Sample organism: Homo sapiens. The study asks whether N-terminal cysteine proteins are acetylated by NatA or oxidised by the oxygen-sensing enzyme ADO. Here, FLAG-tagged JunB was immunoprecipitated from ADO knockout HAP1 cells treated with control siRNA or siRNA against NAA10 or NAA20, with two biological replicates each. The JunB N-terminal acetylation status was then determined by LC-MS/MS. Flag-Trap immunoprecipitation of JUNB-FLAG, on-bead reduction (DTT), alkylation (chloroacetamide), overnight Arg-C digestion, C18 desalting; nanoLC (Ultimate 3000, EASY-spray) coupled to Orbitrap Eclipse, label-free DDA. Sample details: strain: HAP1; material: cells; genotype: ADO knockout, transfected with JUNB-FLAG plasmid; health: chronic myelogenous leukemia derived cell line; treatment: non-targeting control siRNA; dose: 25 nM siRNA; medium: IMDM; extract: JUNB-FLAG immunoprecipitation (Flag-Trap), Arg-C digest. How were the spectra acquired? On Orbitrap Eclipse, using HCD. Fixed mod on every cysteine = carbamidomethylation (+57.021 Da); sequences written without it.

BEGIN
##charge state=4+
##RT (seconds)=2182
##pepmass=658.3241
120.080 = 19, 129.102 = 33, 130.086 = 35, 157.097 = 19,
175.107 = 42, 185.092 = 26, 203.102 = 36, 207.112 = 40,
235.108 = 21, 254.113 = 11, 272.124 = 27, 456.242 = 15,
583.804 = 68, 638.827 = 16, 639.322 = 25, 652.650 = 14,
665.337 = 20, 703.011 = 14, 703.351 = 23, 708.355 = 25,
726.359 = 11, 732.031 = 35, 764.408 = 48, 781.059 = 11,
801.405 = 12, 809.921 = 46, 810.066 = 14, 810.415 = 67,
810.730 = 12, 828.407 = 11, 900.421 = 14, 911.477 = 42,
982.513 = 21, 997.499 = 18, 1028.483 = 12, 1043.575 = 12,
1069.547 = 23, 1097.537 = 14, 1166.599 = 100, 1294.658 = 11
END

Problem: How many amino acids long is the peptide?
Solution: Length: 24 residues.

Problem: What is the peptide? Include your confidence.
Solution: TTSFAESCKPVQQPSAFGSMKVSR - secure, 99%

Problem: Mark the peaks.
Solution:
ion	m/z
y7	764.408
y8	911.477
y8^2+	456.242
y9	982.513
y10	1069.547
y11	1166.599
y11^2+	583.804
y12	1294.658
y15^2+	809.921
y18^2+	997.499
y18^3+	665.337
y19^3+	708.355
y20^2+	1097.537
y20^3+	732.031
y21^3+	781.059
y22^3+	810.066
b2	203.102
y12-18^2+	638.827
y12-17^2+	639.322
y13-17^2+	703.351
y15-17^2+	801.405
b2-18	185.092
b3-18	272.124
a2	175.107
int. SF-28	207.112
int. SF	235.108
imm F	120.080

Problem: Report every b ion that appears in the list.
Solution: b2.

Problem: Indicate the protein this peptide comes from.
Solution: Glycogen synthase kinase-3 beta (GSK3B, P49841), residues 7 to 30.

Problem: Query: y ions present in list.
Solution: y7, y8, y9, y10, y11, y12, y15, y18, y19, y20, y21 and y22.

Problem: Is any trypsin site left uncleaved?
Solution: Missed after K21; count 1.